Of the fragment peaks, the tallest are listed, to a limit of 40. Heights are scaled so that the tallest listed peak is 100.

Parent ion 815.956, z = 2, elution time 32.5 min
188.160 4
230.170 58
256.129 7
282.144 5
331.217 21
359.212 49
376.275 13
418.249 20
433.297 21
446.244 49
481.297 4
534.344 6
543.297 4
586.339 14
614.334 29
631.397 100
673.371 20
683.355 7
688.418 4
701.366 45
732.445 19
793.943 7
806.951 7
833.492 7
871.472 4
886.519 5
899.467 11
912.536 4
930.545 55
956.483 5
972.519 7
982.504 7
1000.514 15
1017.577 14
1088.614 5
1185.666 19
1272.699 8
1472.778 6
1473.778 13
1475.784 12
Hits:
1. [+229.1629]-ESPASPTTPTGK[+229.1629] - 99%
Modifications: a TMT 6/10/11-plex tag on the N-terminus and a TMT 6/10/11-plex tag on K12
Chemical formula: C65[13C]8H121N15[15N]2O24
Calculated mass: 1629.8979 Da
Intensity explained: 91%
Bonds covered: 11 of 11
Measured neutral mass: 1629.897 Da
Fragment matches:
ion	m/z
y1	376.275
y2	433.297
y3	534.344
y4	631.397
y5	732.445
y6	833.492
y7	930.545
y8	1017.577
y9	1088.614
y10	1185.666
y11	1272.699
b1	359.212
b2	446.244
b3	543.297
b4	614.334
b5	701.366
b7	899.467
b8	1000.514
y7-18	912.536
b5-18	683.355
b8-18	982.504
a1	331.217
a2	418.249
a4	586.339
a5	673.371
a7	871.472
a8	972.519
p-18^2	806.951
SPA internal	256.129
cleaved tag	230.170

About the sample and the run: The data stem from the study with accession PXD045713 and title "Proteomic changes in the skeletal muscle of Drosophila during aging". organism=Drosophila melanogaster. Conditions of this sample: run type: fraction series; strain: w1118; material: thorax (skeletal muscle), male; mixed conditions: age 1 week and 8 weeks; fraction: 8. Peptides were produced with trypsin as the protease. Instrument: Orbitrap Fusion, HCD.